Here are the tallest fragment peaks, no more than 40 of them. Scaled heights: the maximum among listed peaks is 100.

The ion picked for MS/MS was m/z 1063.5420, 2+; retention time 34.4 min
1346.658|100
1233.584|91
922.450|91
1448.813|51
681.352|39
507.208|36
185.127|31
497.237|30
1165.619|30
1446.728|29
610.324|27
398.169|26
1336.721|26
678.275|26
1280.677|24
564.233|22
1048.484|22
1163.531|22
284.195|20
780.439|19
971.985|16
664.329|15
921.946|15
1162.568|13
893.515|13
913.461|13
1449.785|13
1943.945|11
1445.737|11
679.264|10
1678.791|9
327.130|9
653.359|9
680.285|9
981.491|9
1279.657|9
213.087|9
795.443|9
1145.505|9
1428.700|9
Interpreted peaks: 507.21 y4, 564.23 y5, 678.28 y6, 1048.48 y9, 1233.58 y11, 1346.66 y12, 1445.74 y13, 921.95 y17 2+, 185.13 b2, 284.20 b3, 610.32 b6, 681.35 b7, 780.44 b8, 893.52 b9, 1448.81 b14, 1145.51 y10-NH3, 1428.70 y13-NH3, 664.33 b7-NH3, 1943.95 b19-NH3, 971.99 b19-H2O 2+, 653.36 a7, 213.09 PD internal, 327.13 PDN internal, 398.17 PDNA internal, 497.24 PDNAV internal
Possible peptides: {"LAVPDNAVIANKEINGPEDF": "99%"}
Precursor mass error: +0.1 ppm; Matched intensity: 68%; Observed mass: 2125.069 Da; Order not shown by the fragments: L1-A2, P4-N6, A10-N11, K12-I14, P17-F20

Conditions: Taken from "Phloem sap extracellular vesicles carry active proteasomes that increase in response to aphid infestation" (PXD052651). Taxonomy: Cucumis melo var. momordica. Digestion protease: trypsin. Acquired on TripleTOF 5600.